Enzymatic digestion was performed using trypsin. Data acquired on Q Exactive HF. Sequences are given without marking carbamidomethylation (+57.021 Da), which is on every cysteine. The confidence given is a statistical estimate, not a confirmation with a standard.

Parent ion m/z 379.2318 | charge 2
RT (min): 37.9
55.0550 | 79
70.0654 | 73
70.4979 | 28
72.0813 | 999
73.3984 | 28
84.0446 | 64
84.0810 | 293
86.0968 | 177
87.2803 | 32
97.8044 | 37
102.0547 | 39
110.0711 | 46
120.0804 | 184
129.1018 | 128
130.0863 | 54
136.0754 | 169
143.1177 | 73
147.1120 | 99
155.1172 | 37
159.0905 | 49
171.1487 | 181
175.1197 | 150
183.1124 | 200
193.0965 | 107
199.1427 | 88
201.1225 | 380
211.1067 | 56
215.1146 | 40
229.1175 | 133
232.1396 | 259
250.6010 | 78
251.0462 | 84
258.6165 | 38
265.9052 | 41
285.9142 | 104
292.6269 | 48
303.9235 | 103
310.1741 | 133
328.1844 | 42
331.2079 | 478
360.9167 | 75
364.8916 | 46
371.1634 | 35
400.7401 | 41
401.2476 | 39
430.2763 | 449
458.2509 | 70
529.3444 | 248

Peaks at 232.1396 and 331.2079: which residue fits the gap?
Spacing 99.0683 -> valine (V), residue mass 99.0684.

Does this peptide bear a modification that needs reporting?
No reportable modification.

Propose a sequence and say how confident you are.
1. EVVVVGR (0.99)

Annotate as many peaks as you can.
72.08 V immonium | 84.04 E-H2O immonium | 102.05 a1 | 171.15 int VV-CO | 175.12 y1 | 199.14 int VV | 201.12 a2 | 211.11 b2-H2O | 215.11 y2-NH3 | 229.12 b2 | 232.14 y2 | 310.17 b3-H2O | 328.18 b3 | 331.21 y3 | 430.28 y4 | 529.34 y5

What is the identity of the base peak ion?
m/z 72.0813 is V immonium: the immonium ion of valine.

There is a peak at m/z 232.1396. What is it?
Peak m/z 232.1396 -> y2: the last 2 residues (GR), charge 1+.

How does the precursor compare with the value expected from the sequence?
The deviation from the calculated m/z of 379.2320 is -0.4 ppm.